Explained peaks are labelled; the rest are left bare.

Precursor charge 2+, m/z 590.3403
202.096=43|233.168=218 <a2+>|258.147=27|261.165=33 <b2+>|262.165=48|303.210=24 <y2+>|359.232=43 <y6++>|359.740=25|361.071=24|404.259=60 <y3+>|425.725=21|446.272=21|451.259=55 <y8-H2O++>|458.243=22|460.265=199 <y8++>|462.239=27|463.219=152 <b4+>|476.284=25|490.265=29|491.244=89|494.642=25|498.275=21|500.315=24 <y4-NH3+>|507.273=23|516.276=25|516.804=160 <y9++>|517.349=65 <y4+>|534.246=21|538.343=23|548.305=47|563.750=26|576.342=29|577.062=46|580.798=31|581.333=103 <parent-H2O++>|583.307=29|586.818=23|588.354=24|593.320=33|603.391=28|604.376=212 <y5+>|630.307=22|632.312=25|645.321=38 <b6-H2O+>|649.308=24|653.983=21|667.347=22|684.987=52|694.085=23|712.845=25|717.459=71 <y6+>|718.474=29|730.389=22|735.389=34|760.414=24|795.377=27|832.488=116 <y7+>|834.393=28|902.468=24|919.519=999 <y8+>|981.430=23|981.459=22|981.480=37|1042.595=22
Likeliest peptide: FISDISITKR
P(correct): 0.99
Chemical formula: C53H90N14O16
Precursor error: +0.1 ppm
Protein: Scavenger receptor cysteine-rich domain-containing protein DMBT1 (DMBT1, A0AAA9RXP2)
Position in protein: 1103-1112
Neutral mass: 1178.666 Da
Stretches of unproven order: K9-R10

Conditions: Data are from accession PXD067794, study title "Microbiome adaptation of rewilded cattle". Species sampled: Bos taurus. The study examines the gut microbiome of a herd of rewilded cattle foraging on forest plants, grasses and seaweeds, using metagenomics, metaproteomics and plant DNA sequencing. Faecal samples from one collection period were analysed by metaproteomics to see which forages are digested and how microbial functions look. Recorded for this sample: material: feces; setting: rewilded free-ranging herd, forest and coastal foraging; extract: microbial cell protein, in-gel tryptic digest. The protein sample was treated with trypsin for digestion. MS instrument: timsTOF Pro.